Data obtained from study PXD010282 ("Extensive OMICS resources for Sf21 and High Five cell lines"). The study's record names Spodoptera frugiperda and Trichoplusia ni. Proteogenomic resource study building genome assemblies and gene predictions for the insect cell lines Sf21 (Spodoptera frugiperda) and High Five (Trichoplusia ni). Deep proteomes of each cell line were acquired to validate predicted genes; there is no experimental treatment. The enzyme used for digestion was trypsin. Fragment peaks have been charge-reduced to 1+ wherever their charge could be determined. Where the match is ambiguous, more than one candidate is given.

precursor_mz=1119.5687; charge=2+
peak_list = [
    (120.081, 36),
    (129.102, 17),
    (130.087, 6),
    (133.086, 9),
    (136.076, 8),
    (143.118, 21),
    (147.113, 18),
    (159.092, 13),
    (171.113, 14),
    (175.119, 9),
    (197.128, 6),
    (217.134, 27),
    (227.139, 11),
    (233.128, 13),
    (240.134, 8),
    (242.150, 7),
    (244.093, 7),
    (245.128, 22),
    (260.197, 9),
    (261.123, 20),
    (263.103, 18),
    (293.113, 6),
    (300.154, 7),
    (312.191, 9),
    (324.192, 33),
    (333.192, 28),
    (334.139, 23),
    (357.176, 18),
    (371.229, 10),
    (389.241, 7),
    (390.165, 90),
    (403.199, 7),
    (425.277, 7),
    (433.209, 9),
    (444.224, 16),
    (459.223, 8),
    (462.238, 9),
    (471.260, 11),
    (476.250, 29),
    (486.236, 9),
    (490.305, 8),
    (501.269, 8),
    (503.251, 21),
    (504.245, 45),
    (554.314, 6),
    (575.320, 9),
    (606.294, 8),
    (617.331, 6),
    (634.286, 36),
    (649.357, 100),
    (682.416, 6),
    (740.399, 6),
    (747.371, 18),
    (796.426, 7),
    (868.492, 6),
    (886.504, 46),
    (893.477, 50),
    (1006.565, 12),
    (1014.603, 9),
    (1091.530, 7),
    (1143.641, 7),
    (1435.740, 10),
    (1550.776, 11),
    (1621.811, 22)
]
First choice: GIFDAIADYEEKPTLIEWK
Confidence in the match: secure
Modified residues: none
Calculated mass: 2237.1256 Da
Mass error: -1.2 ppm
Bonds covered: 13 of 18
Observed mass: 2237.123 Da
Stretches of unproven order: G1-I2, F3-D4, Y9-E10, P13-L15
Fragment ions: 886.504 [y7], 504.245 [b5], 120.081 [imm. F], 476.250 [a5], 333.192 [y2], 334.139 [internal-FDA], 1621.811 [y13], 143.118 [a2], 147.113 [y1], 129.102 [y1-H2O], 444.224 [y3-H2O], 171.113 [b2], 159.092 [imm. W], 1550.776 [y12], 1435.740 [y11], 1014.603 [y8], 575.320 [y4], 433.209 [b4], 312.191 [internal-PTL], 462.238 [y3], 486.236 [b5-H2O], 136.076 [imm. Y], 300.154 [internal-DAI], 1143.641 [y9], 425.277 [internal-PTLI], 130.087 [y1-NH3], 868.492 [y7-H2O], 740.399 [internal-PTLIEW], 617.331 [b6]